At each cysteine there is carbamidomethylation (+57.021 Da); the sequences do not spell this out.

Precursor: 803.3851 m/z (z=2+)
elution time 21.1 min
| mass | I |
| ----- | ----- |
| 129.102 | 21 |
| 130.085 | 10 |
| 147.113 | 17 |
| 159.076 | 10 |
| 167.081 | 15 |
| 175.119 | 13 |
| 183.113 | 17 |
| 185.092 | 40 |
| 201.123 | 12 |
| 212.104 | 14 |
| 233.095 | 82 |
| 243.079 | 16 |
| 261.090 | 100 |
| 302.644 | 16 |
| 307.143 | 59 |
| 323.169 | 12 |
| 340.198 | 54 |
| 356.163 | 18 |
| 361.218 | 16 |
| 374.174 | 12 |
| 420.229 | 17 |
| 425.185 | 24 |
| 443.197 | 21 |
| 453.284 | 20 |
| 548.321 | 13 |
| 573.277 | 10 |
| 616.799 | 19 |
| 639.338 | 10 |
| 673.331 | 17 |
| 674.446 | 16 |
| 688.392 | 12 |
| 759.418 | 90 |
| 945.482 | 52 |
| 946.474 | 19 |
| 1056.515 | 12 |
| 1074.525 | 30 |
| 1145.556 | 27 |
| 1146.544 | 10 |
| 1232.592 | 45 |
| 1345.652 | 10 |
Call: EMLSAEGEPNKICK
Estimated confidence: confident
Mods: only the fixed ones | Calculated mass: 1604.7538 Da | Bonds covered: 10 of 13 | Protein: Heat shock protein 90 (EmuJ_000008700, A0A087VWA8) | Taxon: Echinococcus multilocularis | Neutral mass: 1604.756 Da | Residues whose order the peaks leave open: E1-M2, G7-E8, P9-N10
Annotated peaks:
m/z 129.102: y1-H2O
m/z 130.085: y1-NH3
m/z 147.113: y1
m/z 159.076: int(SA)
m/z 183.113: int(LS-H2O)
m/z 201.123: int(LS)
m/z 212.104: int(PN)
m/z 233.095: a2
m/z 243.079: b2-H2O
m/z 261.090: b2
m/z 307.143: y2
m/z 340.198: int(PNK)
m/z 356.163: b3-H2O
m/z 374.174: b3
m/z 420.229: y3
m/z 443.197: b4-H2O
m/z 453.284: int(PNKI)
m/z 548.321: y4
m/z 616.799: y11^2+
m/z 759.418: y6
m/z 945.482: y8
m/z 1056.515: y9-H2O
m/z 1074.525: y9
m/z 1145.556: y10
m/z 1232.592: y11

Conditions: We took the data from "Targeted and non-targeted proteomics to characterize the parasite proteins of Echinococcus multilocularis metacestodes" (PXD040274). The origin of the sample is Echinococcus multilocularis. The digesting enzyme was trypsin. Peptides were fragmented with HCD.